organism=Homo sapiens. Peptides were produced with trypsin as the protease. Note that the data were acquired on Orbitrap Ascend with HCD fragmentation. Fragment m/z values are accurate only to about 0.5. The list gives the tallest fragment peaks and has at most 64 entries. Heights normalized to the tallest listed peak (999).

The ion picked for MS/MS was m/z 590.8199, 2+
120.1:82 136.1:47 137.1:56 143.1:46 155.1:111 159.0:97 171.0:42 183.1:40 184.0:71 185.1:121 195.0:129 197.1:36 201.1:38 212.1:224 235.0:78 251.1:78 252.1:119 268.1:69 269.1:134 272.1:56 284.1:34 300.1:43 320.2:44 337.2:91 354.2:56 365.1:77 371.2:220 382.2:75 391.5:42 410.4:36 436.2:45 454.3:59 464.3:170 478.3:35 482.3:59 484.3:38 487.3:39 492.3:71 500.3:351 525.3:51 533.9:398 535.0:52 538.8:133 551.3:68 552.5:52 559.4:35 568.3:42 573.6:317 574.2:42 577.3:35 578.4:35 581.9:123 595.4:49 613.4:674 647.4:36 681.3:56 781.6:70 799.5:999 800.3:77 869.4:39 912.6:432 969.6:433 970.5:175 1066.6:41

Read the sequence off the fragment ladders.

In neutral form, the 2+ precursor at m/z 590.8199 has a mass of 1179.625 Da.

The y ladder begins at 19.018 (water plus a proton) and is read from the C-terminus:
y ion 185.1: +166.1 = a gap that this step does not resolve
y ion 284.1: +99.0 = V
y ion 371.2: +87.1 = S
y ion 500.3: +129.1 = E
y ion 613.4: +113.1 = L/I
y ion 799.5: +186.1 = W
y ion 912.6: +113.1 = L/I
y ion 969.6: +57.0 = G
y ion 1066.6: +97.0 = P
From the last y ion to the whole peptide (MH+): 114.0 = N

Reading from the N-terminal end, the b series starts at a proton (1.007):
b2 212.1: +211.1 = tentatively N + P, order unknown
b3 269.1: +57.0 = G
b4 382.2: +113.1 = L/I
b5 568.3: +186.1 = W
b6 681.3: +113.0 = L/I

Reading, N- to C-terminus: NPGLWLESV{166.1} (unresolved stretches are given as masses). Mass does not tell L from I, so L stands for either.

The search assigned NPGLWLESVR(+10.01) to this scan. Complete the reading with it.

The gap of 166.1 is R(+10.01), calculated 166.109.
Total: 1179.628 Da calculated, 1179.625 Da from the precursor.

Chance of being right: 99%
Interpreted peaks: y6 799.5 | y5 613.4 | y8 969.6 | y7 912.6 | y9++ 533.9 | y4 500.3 | b2 212.1 | y3 371.2 | y8 isotope 970.5 | b3 269.1 | b2-NH3 195.0 | prec-H2O++ 581.9 | y1 185.1 | b3-NH3 252.1 | Imm-W 159.0 | b3-H2O 251.1 | b4-NH3 365.1 | y6 isotope 800.3 | b4 382.2 | b5-NH3 551.3 | y4-H2O 482.3 | b6 681.3 | y5-H2O 595.4 | b5 568.3 | y9 1066.6 | a8 869.4 | y2 284.1